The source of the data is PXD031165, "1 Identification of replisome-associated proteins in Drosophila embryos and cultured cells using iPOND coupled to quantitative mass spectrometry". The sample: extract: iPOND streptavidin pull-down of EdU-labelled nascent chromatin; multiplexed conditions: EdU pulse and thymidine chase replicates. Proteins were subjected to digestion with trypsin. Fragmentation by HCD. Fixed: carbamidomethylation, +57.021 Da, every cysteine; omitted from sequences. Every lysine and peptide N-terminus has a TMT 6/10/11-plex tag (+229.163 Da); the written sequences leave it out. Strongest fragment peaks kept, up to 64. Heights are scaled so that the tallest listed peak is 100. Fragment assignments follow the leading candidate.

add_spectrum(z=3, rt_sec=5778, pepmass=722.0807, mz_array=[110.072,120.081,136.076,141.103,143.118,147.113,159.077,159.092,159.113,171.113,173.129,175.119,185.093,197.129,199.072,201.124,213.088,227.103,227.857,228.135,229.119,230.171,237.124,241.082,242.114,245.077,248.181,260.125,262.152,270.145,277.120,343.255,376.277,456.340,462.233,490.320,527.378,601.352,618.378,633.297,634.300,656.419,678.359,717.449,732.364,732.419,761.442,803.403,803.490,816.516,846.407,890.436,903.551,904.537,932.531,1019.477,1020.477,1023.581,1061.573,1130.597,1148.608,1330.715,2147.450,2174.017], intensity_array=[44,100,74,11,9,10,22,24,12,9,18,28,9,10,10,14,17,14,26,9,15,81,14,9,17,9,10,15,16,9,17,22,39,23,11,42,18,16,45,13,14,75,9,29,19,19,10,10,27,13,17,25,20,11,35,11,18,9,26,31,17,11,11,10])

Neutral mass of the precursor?
2163.220 Da, calculated as (m/z − 1.00728) × 3.

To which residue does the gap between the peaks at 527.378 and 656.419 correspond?
A difference of 129.041 is observed; it matches glutamate (E), residue mass 129.043.

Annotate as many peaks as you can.
120.081 imm F, 230.171 whole tag, 656.419 b4, 618.378 y3, 490.320 y2, 376.277 y1, 932.531 b6, 1130.597 b8-H2O, 717.449 y4, 803.490 b5, 1061.573 b7, 456.340 b2, 343.255 b1, 903.551 y6, 527.378 b3, 173.129 int SI-CO, 1148.608 b8, 277.120 int EF, 601.352 y3-NH3, 201.124 int SI, 816.516 y5, 1330.715 b10-H2O, 904.537 a6, 228.135 int VQ

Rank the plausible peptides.
1. LLAEFEESISVVQNK (confident)

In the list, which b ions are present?
b1, b2, b3, b4, b5, b6, b7 and b8.